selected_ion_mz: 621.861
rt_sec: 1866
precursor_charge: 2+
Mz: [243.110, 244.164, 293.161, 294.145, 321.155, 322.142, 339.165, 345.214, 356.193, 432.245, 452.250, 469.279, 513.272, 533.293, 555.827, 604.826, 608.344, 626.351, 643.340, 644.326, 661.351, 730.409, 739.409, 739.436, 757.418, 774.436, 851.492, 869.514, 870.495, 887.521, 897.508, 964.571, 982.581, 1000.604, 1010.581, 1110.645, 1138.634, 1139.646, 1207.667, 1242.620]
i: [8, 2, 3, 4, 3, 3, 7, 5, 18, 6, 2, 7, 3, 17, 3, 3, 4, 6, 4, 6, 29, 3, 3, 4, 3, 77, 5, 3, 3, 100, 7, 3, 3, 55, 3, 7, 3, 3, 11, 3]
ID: NQIILQTSTPK
How sure: very high, 99%
Modified residues: none
Elemental formula: C54H95N15O18
Calculated mass: 1241.6980 Da
Bond coverage: 8 of 10
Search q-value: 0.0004
Peaks accounted for: {"244.164": "y2", "345.214": "y3", "432.245": "y4", "533.293": "y5", "661.351": "y6", "774.436": "y7", "887.521": "y8", "1000.604": "y9", "243.110": "b2", "356.193": "b3", "469.279": "b4", "643.340": "y6-H2O", "644.326": "y6-NH3", "757.418": "y7-NH3", "869.514": "y8-H2O", "870.495": "y8-NH3", "1110.645": "y10-H2O", "555.827": "y10-H2O^2", "339.165": "b3-NH3", "452.250": "b4-NH3"}

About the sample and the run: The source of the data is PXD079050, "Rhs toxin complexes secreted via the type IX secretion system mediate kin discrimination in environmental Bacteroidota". This one is from Chryseobacterium nematophagum. Conditions of this sample: material: culture supernatant (secreted proteins); genotype: wild type; time: overnight culture; extract: TCA precipitation. Proteolytic enzyme: trypsin. Note that the instrument was timsTOF HT.